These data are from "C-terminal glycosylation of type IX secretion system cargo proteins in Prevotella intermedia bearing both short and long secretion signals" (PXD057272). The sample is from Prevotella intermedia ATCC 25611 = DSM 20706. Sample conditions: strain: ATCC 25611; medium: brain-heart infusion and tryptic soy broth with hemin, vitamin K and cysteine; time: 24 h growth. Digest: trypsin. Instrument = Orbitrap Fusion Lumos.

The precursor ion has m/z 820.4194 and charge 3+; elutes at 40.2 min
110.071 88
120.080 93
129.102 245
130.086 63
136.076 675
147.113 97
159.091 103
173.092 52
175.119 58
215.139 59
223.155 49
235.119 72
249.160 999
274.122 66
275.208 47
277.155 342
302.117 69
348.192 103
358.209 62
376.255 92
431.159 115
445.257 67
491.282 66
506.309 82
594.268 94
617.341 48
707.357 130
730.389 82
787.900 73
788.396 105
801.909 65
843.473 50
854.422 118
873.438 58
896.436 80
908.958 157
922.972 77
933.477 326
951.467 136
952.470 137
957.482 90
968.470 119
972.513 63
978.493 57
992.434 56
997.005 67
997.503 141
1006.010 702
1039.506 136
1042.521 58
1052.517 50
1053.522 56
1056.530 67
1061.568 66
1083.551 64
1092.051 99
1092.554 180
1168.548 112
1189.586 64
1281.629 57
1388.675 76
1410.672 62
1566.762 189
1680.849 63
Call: YIATPPHIGVEIEANFTDDTKK (prob. 99%)
Modifications: none; Formula: C111H171N27O36; Mass error: -0.7 ppm; Explained intensity: 67%; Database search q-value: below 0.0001; Precursor neutral mass: 2458.236 Da; Stretches of unproven order: Y1-I2, H7-I8, G9-V10, T17-D18
Explained peaks: 110.071 [immonium H], 120.080 [immonium F], 129.102 [y1-H2O], 130.086 [y1-NH3], 136.076 [immonium Y], 147.113 [y1], 173.092 [internal AT], 235.119 [internal PH], 249.160 [a2], 275.208 [y2], 277.155 [b2], 348.192 [b3], 376.255 [y3], 445.257 [internal PPHI], 491.282 [y4], 707.357 [y6], 854.422 [y7], 908.958 [y16^2], 957.482 [y17^2], 968.470 [y8], 997.005 [y18-H2O^2], 997.503 [y18-NH3^2], 1006.010 [y18^2], 1039.506 [y9], 1056.530 [y19^2], 1092.051 [y20^2], 1092.554 [y20^2 iso1], 1168.548 [y10], 1281.629 [y11], 1410.672 [y12], 1566.762 [y14]